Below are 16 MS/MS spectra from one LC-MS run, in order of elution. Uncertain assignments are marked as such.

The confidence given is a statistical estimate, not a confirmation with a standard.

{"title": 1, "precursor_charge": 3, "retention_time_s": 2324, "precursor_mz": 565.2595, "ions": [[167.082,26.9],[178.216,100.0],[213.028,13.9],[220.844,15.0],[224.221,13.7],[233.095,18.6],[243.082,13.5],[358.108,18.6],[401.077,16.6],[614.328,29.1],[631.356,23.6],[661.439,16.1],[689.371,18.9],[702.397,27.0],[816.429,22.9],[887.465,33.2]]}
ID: EMDQTMAANAQK[GG]NK (prob. 90%)
Modified residues: a diglycine remnant of ubiquitin on K12 | Mass error: +0.4 ppm | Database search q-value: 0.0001 | Source protein: UMP-CMP kinase (CMPK1, P30085) | Position in protein: 75-88 | Species: Homo sapiens | Stretches of unproven order: E1-A7, Q11-K14
Fragment annotation:
233.095,a2
243.082,b2-H2O
358.108,b3-H2O
614.328,y4-NH3
631.356,y4
702.397,y5
816.429,y6
887.465,y7

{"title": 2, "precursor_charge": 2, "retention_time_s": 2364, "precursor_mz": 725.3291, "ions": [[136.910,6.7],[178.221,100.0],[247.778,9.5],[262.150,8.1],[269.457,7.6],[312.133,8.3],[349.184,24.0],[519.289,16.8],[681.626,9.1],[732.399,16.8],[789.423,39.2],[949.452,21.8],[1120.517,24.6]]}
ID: GGAGSGNC[Carbamidomethyl]GGGVGISSR (prob. 90%)
Modified residues: carbamidomethylation on C8 | Mass error: +0.7 ppm | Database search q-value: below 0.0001 | Source protein: Zinc finger protein 654 (ZNF654, Q8IZM8) | Position in protein: 38-54 | Species: Homo sapiens | Stretches of unproven order: G1-S5, G6-N7, G10-V12, G13-I14, S16-R17
Fragment annotation:
262.150,y2
312.133,b5-H2O
349.184,y3
519.289,y5
732.399,y8
789.423,y9
949.452,y10
1120.517,y12

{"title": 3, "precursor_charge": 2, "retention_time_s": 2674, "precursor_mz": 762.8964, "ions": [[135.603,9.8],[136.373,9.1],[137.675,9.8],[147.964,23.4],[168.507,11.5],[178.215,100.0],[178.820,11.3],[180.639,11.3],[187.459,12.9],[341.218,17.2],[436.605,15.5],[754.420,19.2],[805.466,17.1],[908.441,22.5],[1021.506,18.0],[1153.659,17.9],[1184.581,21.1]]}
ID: VIQYLTSNK[GG]C[Carbamidomethyl]GK (prob. 75%); alternatively VIQYLTSNKC[Carbamidomethyl]GK[GG] (prob. 15%)
Source protein: Nuclear valosin-containing protein-like (NVL, O15381) | Position in protein: 17-28 | Species: Homo sapiens
Fragment annotation (top candidate):
341.218,b3
908.441,y7
1021.506,y8
1184.581,y9

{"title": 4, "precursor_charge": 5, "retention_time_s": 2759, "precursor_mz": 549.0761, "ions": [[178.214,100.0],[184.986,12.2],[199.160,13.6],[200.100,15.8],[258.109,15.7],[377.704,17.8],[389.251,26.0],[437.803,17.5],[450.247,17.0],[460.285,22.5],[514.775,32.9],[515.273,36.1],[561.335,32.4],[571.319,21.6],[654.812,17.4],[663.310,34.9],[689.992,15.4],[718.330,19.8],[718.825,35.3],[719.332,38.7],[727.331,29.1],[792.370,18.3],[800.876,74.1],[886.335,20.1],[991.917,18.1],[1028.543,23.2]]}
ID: KKDQVTAQEIFQDNHEDGPTAK[GG]K (prob. 65%); alternatively KKDQVTAQEIFQDNHEDGPTAKK[GG] (prob. 25%)
Source protein: X-ray repair cross-complementing protein 5 (XRCC5, P13010) | Position in protein: 544-566 | Species: Homo sapiens
Fragment annotation (top candidate):
258.109,internal QE
377.704,b7-NH3^2
389.251,y2
450.247,b8^2
460.285,y3
514.775,b9^2
515.273,b9^2 isotope
561.335,y4
571.319,b10^2
663.310,y11^2
718.330,y12-H2O^2
718.825,y12-NH3^2
719.332,y12-NH3^2 isotope
727.331,y12^2
792.370,y13-NH3^2
800.876,y13^2
1028.543,b9

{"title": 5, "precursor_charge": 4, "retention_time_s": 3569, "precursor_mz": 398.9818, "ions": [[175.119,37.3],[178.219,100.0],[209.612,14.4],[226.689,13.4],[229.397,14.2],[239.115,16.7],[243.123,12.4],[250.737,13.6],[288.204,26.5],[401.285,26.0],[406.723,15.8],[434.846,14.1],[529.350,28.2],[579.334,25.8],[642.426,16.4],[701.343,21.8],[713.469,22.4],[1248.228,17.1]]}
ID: VNMGVHK[GG]ALQILR (prob. 99%)
Modified residues: a diglycine remnant of ubiquitin on K7 | Mass error: +0.0 ppm | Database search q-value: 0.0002 | Source protein: Protein FAM91A1 (FAM91A1, Q658Y4) | Position in protein: 632-644 | Species: Homo sapiens | Stretches of unproven order: V1-K7
Fragment annotation:
175.119,y1
288.204,y2
401.285,y3
529.350,y4
642.426,y5
713.469,y6

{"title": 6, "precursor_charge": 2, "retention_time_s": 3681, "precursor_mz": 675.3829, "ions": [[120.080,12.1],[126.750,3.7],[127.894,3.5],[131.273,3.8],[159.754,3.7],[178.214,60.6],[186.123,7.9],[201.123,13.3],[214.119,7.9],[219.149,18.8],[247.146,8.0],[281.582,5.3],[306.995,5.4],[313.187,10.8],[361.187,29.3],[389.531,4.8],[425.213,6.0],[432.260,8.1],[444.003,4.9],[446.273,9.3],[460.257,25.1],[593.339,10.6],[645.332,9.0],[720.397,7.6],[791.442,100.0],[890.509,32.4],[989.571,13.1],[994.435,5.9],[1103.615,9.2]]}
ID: FVNVVPTFGK[GG]K (prob. 95%)
Modified residues: a diglycine remnant of ubiquitin on K10 | Mass error: +0.7 ppm | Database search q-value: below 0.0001 | Source protein: Ubiquitin-like FUBI-ribosomal protein eS30 fusion protein (FAU, P62861) | Position in protein: 116-126 | Species: Homo sapiens | Stretches of unproven order: F1-V2, P6-T7, G9-K11
Fragment annotation:
120.080,Imm-F
186.123,internal VN-CO
214.119,internal VN
219.149,a2
247.146,b2
313.187,internal VNV
361.187,b3
432.260,a4
446.273,y3
460.257,b4
593.339,y4
645.332,internal PTFGK[GG]
791.442,y6
890.509,y7
989.571,y8
1103.615,y9

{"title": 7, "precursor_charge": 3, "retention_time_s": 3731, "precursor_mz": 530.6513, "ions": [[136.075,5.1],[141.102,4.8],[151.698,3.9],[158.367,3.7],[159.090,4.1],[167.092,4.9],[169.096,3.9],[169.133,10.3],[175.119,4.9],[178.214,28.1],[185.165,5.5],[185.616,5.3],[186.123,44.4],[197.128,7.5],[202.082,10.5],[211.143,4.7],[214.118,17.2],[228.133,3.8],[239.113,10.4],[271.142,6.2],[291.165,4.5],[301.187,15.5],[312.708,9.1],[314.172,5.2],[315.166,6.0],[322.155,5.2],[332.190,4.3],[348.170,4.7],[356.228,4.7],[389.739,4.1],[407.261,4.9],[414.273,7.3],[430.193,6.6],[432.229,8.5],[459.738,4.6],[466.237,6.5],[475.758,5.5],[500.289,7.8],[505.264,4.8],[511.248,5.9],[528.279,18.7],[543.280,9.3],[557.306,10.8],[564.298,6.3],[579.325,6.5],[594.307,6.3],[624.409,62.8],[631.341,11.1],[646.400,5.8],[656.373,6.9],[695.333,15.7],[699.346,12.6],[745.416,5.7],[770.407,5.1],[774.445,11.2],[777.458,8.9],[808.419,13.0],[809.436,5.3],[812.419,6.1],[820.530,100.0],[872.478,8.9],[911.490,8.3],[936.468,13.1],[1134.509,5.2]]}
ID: NVSNLK[GG]PVPLIGPK (prob. 90%)
Modified residues: a diglycine remnant of ubiquitin on K6 | Mass error: +1.3 ppm | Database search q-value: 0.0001 | Source protein: Saccharopine dehydrogenase-like oxidoreductase (SCCPDH, Q8NBX0) | Position in protein: 215-228 | Species: Homo sapiens | Stretches of unproven order: N1-V2, S3-L5, P7-V8, P9-L10, G12-K14
Fragment annotation:
169.133,internal PV-CO
186.123,a2
197.128,internal PV
202.082,internal SN
211.143,internal PL
214.118,b2
228.133,internal NL
301.187,y3
312.708,y6^2
315.166,internal SNL
356.228,internal LK[GG]
414.273,y4
511.248,b5-NH3
528.279,b5
557.306,internal SNLK[GG]
624.409,y6
770.407,b6
820.530,y8

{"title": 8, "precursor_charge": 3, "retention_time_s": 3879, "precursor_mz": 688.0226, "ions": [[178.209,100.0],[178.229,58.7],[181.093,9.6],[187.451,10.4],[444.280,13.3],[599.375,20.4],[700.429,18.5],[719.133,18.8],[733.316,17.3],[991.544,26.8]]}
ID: K[GG]PDEDMKLYQTPLELK (prob. 40%); alternatively KPDEDMK[GG]LYQTPLELK (prob. 20%); alternatively another sequence or form (prob. 40%)
Fragment annotation (top candidate):
599.375,y5
700.429,y6
991.544,y8

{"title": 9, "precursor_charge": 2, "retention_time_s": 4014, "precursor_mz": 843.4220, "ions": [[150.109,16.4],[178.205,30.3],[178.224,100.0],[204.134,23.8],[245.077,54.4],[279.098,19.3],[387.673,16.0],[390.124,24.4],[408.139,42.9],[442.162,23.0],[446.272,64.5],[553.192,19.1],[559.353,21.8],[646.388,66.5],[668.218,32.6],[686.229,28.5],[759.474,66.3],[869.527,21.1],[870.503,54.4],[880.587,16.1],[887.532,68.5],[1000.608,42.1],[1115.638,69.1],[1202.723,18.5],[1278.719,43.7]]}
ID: EDYYDIQLSIK[GG]GK (prob. 99%)
Modified residues: a diglycine remnant of ubiquitin on K11 | Mass error: -0.8 ppm | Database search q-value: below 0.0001 | Source protein: Ubiquitin carboxyl-terminal hydrolase 7 (USP7, Q93009) | Position in protein: 345-357 | Species: Homo sapiens | Stretches of unproven order: E1-D2, G12-K13
Fragment annotation:
204.134,y2
245.077,b2
279.098,internal DY
390.124,b3-H2O
408.139,b3
442.162,internal DYY
446.272,y3
553.192,b4-H2O
559.353,y4
646.388,y5
668.218,b5-H2O
686.229,b5
759.474,y6
869.527,y7-H2O
870.503,y7-NH3
887.532,y7
1000.608,y8
1115.638,y9

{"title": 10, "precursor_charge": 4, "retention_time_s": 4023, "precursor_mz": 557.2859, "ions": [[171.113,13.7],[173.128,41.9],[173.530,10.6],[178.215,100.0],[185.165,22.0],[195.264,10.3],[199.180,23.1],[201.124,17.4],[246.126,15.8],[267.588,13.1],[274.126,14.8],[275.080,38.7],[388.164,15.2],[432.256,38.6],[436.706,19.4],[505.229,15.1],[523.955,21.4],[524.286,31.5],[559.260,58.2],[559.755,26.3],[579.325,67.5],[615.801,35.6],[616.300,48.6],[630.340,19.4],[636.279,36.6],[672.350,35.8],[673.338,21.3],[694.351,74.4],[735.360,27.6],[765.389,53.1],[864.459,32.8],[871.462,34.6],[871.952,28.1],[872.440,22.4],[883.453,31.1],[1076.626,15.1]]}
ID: SLDK[GG]DPLLLSGTHVMEGSGR (prob. 90%)
Modified residues: a diglycine remnant of ubiquitin on K4 | Mass error: +1.6 ppm | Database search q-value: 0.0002 | Source protein: Plasma membrane calcium-transporting ATPase 1 (ATP2B1, P20020) | Position in protein: 253-272 | Species: Homo sapiens | Stretches of unproven order: S1-L2, D3-L7, S10-T12, H13-V14, M15-R20
Fragment annotation:
173.128,a2
201.124,b2
436.706,y8^2
559.260,y11^2
615.801,y12^2
616.300,y12^2 isotope
636.279,y6
672.350,y13^2
883.453,b7

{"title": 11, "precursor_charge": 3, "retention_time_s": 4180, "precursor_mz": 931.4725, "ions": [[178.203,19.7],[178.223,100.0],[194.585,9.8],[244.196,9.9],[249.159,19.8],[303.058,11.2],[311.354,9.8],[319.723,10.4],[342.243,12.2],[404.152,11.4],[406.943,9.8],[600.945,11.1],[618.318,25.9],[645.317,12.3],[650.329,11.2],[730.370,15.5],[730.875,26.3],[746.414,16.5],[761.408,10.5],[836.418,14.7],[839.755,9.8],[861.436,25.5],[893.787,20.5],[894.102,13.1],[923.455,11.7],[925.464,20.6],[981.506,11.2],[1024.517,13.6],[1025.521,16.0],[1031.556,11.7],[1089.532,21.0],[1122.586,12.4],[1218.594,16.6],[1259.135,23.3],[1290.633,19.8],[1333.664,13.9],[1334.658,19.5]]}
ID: LYMK[GG]ARPFPDGLAEDIDKGEVSAR (prob. 90%)
Modified residues: a diglycine remnant of ubiquitin on K4 | Mass error: -0.2 ppm | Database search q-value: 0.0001 | Source protein: Elongation factor 2 (EEF2, P13639) | Position in protein: 602-625 | Species: Homo sapiens | Stretches of unproven order: L1-K4, A5-F8, P9-D10, G11-L12, E14-I16, G19-R24
Fragment annotation:
249.159,a2
618.318,y6
645.317,y12^2
650.329,b4
730.370,y14^2
730.875,y14^2 isotope
746.414,y7
836.418,y16^2
861.436,y8
925.464,prec-H2O^3
1218.594,y11
1333.664,b10
1334.658,b10 isotope

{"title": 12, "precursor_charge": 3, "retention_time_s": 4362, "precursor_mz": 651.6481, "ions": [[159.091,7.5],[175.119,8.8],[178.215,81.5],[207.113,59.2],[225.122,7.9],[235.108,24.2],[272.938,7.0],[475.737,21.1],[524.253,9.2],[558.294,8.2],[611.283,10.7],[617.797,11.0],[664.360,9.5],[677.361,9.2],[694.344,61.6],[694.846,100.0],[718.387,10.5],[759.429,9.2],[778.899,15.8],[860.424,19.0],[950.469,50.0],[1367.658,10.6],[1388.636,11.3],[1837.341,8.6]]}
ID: SFYPAPGPWPK[GG]SFSDR (prob. 90%)
Modified residues: a diglycine remnant of ubiquitin on K11 | Mass error: +0.4 ppm | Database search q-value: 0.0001 | Source protein: Microtubule cross-linking factor 3 (MTCL3, Q5TF21) | Position in protein: 797-812 | Species: Homo sapiens | Stretches of unproven order: S1-F2, Y3-A5, P6-W9, P10-K11, F13-D15
Fragment annotation:
159.091,Imm-W
175.119,y1
207.113,a2
235.108,b2
475.737,y7^2
524.253,y4
611.283,y5
694.344,y11^2
694.846,y11^2 isotope
950.469,y7

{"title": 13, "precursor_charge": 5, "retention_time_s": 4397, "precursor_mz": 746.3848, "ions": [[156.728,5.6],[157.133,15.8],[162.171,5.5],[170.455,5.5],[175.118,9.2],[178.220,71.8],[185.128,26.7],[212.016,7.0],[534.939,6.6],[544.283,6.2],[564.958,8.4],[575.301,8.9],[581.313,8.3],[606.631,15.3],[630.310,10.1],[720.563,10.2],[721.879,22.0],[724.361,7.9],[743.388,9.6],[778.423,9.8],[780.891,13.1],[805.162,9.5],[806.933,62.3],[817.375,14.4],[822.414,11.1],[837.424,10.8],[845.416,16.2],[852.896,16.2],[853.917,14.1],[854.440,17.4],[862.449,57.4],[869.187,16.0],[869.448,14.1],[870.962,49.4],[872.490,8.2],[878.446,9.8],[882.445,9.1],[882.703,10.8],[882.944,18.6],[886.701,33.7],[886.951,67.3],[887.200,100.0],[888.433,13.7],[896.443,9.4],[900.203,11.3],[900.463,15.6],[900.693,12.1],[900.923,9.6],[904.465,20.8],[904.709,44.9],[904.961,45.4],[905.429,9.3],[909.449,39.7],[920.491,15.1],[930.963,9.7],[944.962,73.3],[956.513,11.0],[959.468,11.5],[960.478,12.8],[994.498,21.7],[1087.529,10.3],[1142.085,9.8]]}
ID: LAAQENRPVTDHLDEQAVQGLK[GG]QIHQQLYDR (prob. 90%)
Modified residues: a diglycine remnant of ubiquitin on K22 | Mass error: +1.3 ppm | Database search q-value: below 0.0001 | Source protein: Tubulin-specific chaperone D (TBCD, Q9BTW9) | Position in protein: 635-665 | Species: Homo sapiens | Stretches of unproven order: L1-A2, A3-L13, K22-I24, Q26-D30
Fragment annotation:
157.133,a2
175.118,y1
185.128,b2
606.631,b16^3
630.310,b17^3
721.879,y10^2
778.423,y11^2
780.891,b14^2
806.933,y12^2
822.414,y6
845.416,b15^2
862.449,b8-H2O
870.962,y13^2
900.923,b16-NH3^2
909.449,b16^2
920.491,y14^2
944.962,b17^2
959.468,y7
960.478,y7 isotope
994.498,b18^2
1142.085,y18^2

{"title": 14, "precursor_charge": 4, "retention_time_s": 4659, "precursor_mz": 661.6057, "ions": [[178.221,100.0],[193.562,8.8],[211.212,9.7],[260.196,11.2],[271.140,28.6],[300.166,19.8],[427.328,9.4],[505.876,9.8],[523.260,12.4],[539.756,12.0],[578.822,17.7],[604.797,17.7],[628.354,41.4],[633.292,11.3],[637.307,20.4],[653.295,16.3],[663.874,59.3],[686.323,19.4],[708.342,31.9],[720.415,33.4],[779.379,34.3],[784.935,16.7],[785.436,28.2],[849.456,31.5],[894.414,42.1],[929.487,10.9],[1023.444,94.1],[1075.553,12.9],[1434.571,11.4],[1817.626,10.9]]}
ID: LK[GG]FLNDTEELAVARPEDTVGALK (prob. 90%)
Modified residues: a diglycine remnant of ubiquitin on K2 | Mass error: +0.8 ppm | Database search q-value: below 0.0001 | Source protein: Transmembrane and ubiquitin-like domain-containing protein 2 (TMUB2, Q71RG4) | Position in protein: 178-200 | Species: Homo sapiens | Stretches of unproven order: L1-T7, A13-R14, P15-A21, L22-K23
Fragment annotation:
260.196,y2
578.822,y11^2
628.354,y12^2
663.874,y13^2
720.415,y14^2
784.935,y15^2
785.436,y15^2 isotope
849.456,y16^2
929.487,y9
1075.553,b8

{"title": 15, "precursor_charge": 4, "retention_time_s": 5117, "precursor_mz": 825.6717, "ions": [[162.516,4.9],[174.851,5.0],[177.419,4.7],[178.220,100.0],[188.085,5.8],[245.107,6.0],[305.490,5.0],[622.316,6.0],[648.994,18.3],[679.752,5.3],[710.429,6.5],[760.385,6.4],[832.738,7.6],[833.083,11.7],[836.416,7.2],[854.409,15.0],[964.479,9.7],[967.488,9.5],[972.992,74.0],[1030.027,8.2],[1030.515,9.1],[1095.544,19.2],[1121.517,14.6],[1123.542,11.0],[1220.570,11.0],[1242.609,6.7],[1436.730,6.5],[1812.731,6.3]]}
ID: VPIWDQDIQFLPGSQK[GG]LVTC[Carbamidomethyl]TGYHQVR (prob. 90%)
Modified residues: a diglycine remnant of ubiquitin on K16 and carbamidomethylation on C20 | Mass error: +0.6 ppm | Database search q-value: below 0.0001 | Source protein: WD repeat-containing protein 74 (WDR74, Q6RFH5) | Position in protein: 182-208 | Species: Homo sapiens | Stretches of unproven order: V1-D7, P12-L17, T19-R27
Fragment annotation:
648.994,y16^3
854.409,b7
964.479,y16-NH3^2
967.488,b8
972.992,y16^2
1095.544,b9
1121.517,y9
1220.570,y10
1242.609,b10

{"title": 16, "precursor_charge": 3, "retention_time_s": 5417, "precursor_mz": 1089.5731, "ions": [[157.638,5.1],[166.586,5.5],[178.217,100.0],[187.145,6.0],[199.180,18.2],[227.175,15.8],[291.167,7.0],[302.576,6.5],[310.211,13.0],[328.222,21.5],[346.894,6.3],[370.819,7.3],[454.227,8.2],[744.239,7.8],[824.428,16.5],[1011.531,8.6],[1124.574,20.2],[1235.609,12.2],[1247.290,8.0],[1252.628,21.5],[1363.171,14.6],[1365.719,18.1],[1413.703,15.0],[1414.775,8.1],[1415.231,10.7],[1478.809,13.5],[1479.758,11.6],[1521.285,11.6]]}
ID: IITITGTQDQIQNAQYLLQNSVK[GG]QYSGK (prob. 90%)
Modified residues: a diglycine remnant of ubiquitin on K23 | Mass error: +1.0 ppm | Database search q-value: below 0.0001 | Source protein: Heterogeneous nuclear ribonucleoprotein K (HNRNPK, P61978) | Position in protein: 434-461 | Species: Homo sapiens | Stretches of unproven order: G6-Y16, N20-V22, K23-Q24, S26-K28
Fragment annotation:
199.180,a2
227.175,b2
291.167,y3
310.211,b3-H2O
328.222,b3
454.227,y4
824.428,y6
1124.574,y9
1235.609,y10-NH3
1252.628,y10
1363.171,y23^2
1365.719,y11
1413.703,y24^2
1478.809,y12
1479.758,b14-H2O

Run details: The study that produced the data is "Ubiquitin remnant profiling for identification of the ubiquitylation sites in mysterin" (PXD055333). This one is from Homo sapiens. Recorded for this sample: strain: HEK293T; material: cells; genotype: mysterin RING finger and ATPase mutant (H4014N/K2426A/K2775A) overexpression; extract: K-ε-GG ubiquitin remnant peptide enrichment. Protein cleavage by trypsin. Precursors were fragmented using HCD; instrument: Orbitrap Fusion Lumos.